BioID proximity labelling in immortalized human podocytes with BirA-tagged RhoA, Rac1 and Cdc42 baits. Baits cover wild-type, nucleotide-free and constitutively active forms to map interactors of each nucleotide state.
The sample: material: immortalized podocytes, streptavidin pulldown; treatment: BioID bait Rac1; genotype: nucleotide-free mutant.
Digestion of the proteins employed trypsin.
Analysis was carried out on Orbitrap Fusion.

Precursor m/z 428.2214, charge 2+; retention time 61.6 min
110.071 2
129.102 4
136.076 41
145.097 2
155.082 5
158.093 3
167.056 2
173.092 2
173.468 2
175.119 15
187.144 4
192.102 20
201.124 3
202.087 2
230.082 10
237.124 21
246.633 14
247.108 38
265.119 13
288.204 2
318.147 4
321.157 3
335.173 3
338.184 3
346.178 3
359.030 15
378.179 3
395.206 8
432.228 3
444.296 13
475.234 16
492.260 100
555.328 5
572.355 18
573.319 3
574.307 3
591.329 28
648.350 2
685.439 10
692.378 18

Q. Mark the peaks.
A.
136.076,immonium Y
155.082,internal PG
158.093,y1-NH3
175.119,y1
201.124,internal TV
237.124,a2
246.633,y4++
247.108,b2-H2O
265.119,b2
318.147,internal PGY
321.157,y2-NH3
338.184,y2
346.178,b3-H2O
378.179,y3-NH3
395.206,y3
475.234,y4-NH3
492.260,y4
574.307,y5-NH3
591.329,y5
692.378,y6

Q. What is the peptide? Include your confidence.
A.
  YTVPGYR [0.99]

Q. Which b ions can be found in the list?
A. b2.